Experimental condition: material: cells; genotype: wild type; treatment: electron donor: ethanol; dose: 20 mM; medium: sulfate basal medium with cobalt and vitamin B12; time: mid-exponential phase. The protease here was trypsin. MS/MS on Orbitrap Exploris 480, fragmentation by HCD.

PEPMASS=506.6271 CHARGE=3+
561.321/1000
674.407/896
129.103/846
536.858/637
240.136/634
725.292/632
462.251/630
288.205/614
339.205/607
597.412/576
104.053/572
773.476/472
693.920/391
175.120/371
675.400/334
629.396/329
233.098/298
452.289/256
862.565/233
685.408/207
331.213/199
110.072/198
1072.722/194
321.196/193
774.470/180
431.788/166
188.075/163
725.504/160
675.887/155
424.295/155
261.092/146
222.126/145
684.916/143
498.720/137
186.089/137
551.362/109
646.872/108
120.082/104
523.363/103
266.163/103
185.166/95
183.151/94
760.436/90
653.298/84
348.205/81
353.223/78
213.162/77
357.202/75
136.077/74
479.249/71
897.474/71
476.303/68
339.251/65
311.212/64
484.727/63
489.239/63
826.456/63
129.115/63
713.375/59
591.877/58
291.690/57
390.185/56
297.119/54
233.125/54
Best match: MEGQPIHKPVLLR
Confidence in the match: 99%
Mods: none
Formula: C68H116N20O17S
Intensity explained: 39%
Bonds covered: 8 of 12
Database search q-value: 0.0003
Residues the ladder does not order: G3-Q4, P5-I6, P9-L11
Peaks accounted for:
104.053 → Imm-M
110.072 → Imm-H
129.115 → Imm-R
175.120 → y(1)
233.098 → a(2)
261.092 → b(2)
288.205 → y(2)
339.205 → int(QPI)
348.205 → int(PIH)
431.788 → y(7)++
476.303 → int(PIHK)
536.858 → y(9)++
597.412 → y(5)
629.396 → y(11)++
684.916 → y(12)-H2O++
685.408 → y(12)-NH3++
693.920 → y(12)++
725.504 → y(6)
862.565 → y(7)